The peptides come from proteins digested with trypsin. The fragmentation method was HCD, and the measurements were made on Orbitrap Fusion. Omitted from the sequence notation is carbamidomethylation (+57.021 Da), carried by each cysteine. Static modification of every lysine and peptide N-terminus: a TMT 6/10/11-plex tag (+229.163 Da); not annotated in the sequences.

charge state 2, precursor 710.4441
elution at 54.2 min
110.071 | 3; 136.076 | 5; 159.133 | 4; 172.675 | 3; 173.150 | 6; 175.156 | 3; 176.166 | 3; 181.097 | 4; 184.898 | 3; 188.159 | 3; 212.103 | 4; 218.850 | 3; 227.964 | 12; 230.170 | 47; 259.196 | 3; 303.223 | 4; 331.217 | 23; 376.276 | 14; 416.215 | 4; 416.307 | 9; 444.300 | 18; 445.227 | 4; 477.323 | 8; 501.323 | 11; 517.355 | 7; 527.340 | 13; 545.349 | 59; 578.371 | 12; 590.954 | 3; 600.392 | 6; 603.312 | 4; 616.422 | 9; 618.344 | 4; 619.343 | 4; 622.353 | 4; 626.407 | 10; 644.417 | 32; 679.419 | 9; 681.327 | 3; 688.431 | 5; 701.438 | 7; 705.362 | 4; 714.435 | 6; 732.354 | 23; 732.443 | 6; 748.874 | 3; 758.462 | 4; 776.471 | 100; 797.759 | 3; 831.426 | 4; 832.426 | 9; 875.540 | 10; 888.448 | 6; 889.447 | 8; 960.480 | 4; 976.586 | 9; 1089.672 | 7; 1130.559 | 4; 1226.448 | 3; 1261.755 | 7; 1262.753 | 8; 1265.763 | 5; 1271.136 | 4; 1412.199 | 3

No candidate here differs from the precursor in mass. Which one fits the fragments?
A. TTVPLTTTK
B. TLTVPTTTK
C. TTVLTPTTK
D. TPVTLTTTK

Answer B: TLTVPTTTK.

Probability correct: 99%
Matched peaks: 230.170 = intact tag; 303.223 = a1; 331.217 = b1; 376.276 = y1; 416.307 = a2; 444.300 = b2; 477.323 = y2; 517.355 = a3; 527.340 = b3-H2O; 545.349 = b3; 578.371 = y3; 616.422 = a4; 626.407 = b4-H2O; 644.417 = b4; 679.419 = y4; 701.438 = p-H2O++; 758.462 = y5-H2O; 776.471 = y5; 875.540 = y6; 976.586 = y7; 1089.672 = y8